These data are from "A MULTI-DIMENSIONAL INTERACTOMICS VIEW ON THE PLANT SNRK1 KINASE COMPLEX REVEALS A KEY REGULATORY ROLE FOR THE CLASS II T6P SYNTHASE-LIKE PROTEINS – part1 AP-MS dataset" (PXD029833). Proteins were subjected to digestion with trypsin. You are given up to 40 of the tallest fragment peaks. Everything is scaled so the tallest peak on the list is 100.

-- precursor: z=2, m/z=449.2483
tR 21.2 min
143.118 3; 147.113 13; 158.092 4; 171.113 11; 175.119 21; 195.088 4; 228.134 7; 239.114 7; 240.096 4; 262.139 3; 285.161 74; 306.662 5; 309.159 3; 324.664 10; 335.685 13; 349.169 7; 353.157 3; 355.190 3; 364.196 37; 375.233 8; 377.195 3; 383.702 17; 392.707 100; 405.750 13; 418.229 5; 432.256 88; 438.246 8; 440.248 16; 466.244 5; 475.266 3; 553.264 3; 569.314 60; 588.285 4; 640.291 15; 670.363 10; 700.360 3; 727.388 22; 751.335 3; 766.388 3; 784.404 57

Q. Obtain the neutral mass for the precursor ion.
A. 896.482 Da, i.e. (m/z − 1.00728) × 2.

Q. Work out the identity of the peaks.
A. y1 (175.119); y3 (375.233); y4 (432.256); y5 (569.314); y5 2+ (285.161); y6 (670.363); y6 2+ (335.685); y7 (727.388); y7 2+ (364.196); y8 (784.404); y8 2+ (392.707); b2 (171.113); b3 (228.134); b5 (466.244); y1-NH3 (158.092); y7-H2O 2+ (355.190); y8-H2O (766.388); y8-H2O 2+ (383.702); a2 (143.118); a5 (438.246); p-H2O 2+ (440.248); HG internal (195.088); TH internal (239.114); GGTH internal (353.157)

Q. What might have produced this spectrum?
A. {"LGGTHGSLR": "99%"}

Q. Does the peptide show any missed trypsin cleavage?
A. Zero missed sites.

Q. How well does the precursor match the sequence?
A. Error in ppm: -0.9 (calculated m/z 449.2487).

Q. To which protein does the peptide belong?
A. Protein FLX-like 2 (FLXL2, Q84TD8), residues 79 to 87 (not unique: other genes encoding it, 2).

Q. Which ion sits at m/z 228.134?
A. m/z 228.134, ion b3, the first 3 residues (LGG), charge 1+.